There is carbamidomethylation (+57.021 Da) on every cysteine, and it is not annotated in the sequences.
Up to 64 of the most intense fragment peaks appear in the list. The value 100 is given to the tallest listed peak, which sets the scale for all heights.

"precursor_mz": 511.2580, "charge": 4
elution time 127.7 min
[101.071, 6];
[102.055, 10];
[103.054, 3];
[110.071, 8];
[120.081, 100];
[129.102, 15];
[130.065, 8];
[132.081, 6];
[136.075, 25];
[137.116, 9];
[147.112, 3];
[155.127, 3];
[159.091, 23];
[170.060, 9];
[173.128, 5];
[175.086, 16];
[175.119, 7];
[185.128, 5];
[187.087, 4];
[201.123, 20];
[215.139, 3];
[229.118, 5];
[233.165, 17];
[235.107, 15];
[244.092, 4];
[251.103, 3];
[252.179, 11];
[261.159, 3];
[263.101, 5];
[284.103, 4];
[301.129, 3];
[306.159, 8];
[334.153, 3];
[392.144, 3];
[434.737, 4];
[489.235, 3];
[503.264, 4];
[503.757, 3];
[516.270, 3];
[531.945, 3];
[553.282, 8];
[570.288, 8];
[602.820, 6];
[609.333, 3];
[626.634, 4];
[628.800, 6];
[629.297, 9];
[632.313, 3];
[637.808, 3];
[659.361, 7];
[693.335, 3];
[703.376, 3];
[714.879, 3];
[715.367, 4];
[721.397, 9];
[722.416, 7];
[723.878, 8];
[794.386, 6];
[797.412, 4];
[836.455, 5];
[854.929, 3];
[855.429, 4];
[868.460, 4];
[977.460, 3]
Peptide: FWDFELVKDENSTQKR (99%)
Mods: none
Theoretical neutral mass: 2040.9905 Da
Precursor mass error: +6.1 ppm
Bond coverage: 9 of 15
Protein: WD repeat-containing protein 3 (WDR3, Q9UNX4)
Location: 522-537
Taxon: Homo sapiens
Residues the ladder does not order: D9-K15
Annotated peaks: 101.071 (imm(Q)), 102.055 (imm(E)), 120.081 (imm(F)), 159.091 (imm(W)), 175.119 (y1+), 306.159 (a2+), 334.153 (b2+), 392.144 (int(DFE)), 489.235 (y8++), 531.945 (y13+++), 553.282 (y9++), 570.288 (y14+++), 602.820 (y10++), 632.313 (y15+++), 659.361 (y11++), 714.879 (y12-H2O++), 715.367 (y12-NH3++), 723.878 (y12++), 797.412 (y13++), 854.929 (y14++), 855.429 (y14++ 13C), 977.460 (y8+)

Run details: Taxon: Homo sapiens. Sample conditions: material: prostate tissue (FFPE radical prostatectomy); extract: whole cell protein extract, SAX fractionated; method: Super-SILAC spike-in reference, Q Exactive. Protein cleavage by trypsin. Fragmentation type: HCD.